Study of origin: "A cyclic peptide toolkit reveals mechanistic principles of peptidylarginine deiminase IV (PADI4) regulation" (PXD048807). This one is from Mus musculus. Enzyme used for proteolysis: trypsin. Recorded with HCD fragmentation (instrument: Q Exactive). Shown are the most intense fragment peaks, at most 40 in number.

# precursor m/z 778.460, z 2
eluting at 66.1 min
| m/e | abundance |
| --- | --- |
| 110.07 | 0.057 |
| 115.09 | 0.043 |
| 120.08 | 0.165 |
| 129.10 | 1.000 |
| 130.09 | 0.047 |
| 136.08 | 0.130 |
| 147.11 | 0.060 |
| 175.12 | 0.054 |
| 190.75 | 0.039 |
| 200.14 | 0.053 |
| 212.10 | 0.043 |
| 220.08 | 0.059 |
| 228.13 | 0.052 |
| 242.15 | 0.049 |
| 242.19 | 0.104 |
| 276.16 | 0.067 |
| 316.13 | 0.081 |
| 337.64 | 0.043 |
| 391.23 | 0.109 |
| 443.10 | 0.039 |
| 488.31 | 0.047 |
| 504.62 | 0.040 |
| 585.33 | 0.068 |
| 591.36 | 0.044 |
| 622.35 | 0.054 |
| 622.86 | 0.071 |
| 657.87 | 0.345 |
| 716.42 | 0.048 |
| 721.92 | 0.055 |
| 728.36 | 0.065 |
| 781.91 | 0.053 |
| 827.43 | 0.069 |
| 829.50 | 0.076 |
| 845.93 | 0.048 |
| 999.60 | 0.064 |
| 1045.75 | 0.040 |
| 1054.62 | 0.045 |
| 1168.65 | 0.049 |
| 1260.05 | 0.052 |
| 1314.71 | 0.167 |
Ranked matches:
1) LKPW[Dioxidation]GLLEVLVEK	85%
2) other	15%
Mods: dioxidation on W4
Molecular formula: C74H122N16O20
Explained intensity: 57%
Bond coverage: 8 of 12
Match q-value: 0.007
Protein's organism: Mus musculus
Peaks accounted for:
129.10	y1-H2O
130.09	y1-NH3
147.11	y1
242.19	b2
276.16	y2
488.31	y4
657.87	y11^2+
716.42	y6
721.92	y12^2+
728.36	internal-PW[Dioxidation]GLLE
829.50	y7
999.60	y9
1314.71	y11